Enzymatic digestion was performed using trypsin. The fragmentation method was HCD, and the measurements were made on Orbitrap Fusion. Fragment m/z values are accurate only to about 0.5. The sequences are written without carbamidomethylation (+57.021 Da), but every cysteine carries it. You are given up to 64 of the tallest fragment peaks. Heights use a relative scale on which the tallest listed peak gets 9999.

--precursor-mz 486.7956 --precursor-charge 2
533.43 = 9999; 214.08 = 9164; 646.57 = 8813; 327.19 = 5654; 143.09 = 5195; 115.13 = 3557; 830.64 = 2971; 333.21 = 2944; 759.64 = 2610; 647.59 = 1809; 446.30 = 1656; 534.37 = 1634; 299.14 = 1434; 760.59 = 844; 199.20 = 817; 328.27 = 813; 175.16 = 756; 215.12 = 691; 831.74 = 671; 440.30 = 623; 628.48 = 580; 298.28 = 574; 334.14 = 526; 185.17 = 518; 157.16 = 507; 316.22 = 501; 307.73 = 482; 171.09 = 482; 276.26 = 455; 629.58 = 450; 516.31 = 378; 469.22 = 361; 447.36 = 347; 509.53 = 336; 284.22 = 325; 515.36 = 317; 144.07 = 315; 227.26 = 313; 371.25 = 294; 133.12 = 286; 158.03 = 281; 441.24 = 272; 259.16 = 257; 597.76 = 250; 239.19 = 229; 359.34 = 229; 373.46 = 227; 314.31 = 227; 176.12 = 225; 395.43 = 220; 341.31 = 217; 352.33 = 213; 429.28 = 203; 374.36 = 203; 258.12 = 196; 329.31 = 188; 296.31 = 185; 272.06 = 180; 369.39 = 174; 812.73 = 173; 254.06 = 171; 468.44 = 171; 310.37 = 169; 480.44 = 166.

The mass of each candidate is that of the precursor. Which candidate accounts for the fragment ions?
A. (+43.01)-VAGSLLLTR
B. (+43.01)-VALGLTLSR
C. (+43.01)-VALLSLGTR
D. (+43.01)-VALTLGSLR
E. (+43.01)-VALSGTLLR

Option C: (+43.01)-VALLSLGTR.

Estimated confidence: high, 90%
Annotated peaks: y5 (533.43), b2 (214.08), y6 (646.57), b3 (327.19), b1 (143.09), a1 (115.13), y8 (830.64), y3 (333.21), y7 (759.64), y6+i (647.59), y4 (446.30), y5+i (534.37), a3 (299.14), y7+i (760.59), y1 (175.16), y8+i (831.74), b4 (440.30), y6-H2O (628.48), y1-H2O (157.16), y3-NH3 (316.22), y2 (276.26), y5-NH3 (516.31), y4+i (447.36), y5-H2O (515.36), y2-NH3 (259.16), y4-NH3 (429.28)